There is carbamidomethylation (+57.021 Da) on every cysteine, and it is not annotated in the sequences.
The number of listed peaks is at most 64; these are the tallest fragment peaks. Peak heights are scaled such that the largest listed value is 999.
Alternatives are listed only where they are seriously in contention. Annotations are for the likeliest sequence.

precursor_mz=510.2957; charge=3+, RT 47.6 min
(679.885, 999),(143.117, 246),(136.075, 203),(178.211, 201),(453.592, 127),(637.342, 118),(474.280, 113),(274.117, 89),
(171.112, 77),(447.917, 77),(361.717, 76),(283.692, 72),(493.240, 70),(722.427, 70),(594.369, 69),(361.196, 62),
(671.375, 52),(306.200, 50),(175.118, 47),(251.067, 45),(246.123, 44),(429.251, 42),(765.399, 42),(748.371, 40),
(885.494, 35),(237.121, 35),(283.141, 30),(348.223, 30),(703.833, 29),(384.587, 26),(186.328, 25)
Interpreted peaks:
175.118 → y1
361.196 → y2
474.280 → y3
637.342 → y4
765.399 → y5
679.885 → y11++
453.592 → y11+++
171.112 → b2
748.371 → y5-NH3
671.375 → y11-NH3++
143.117 → a2
594.369 → internal-PVRGLA
136.075 → Y immonium
Top candidate: AVPVRGLAQYLWR (confidence 0.99)
Calculated mass: 1527.8674 Da | Intensity explained: 68% | Bonds covered: 6 of 12 | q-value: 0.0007 | Precursor neutral mass: 1527.865 Da

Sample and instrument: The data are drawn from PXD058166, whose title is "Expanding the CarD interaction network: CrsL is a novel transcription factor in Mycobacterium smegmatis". Species: Mycolicibacterium smegmatis. Recorded for this sample: material: cells; genotype: ApeB-FLAG; treatment: anhydrotetracycline induction; dose: 10 ng/mL anhydrotetracycline; time: stationary phase (24 h); medium: Middlebrook 7H9 with 0.2% glycerol and 0.05% Tween 80; extract: anti-FLAG immunoprecipitation eluate. Protein digestion was performed with trypsin. MS/MS on Orbitrap Fusion Lumos, fragmentation by HCD.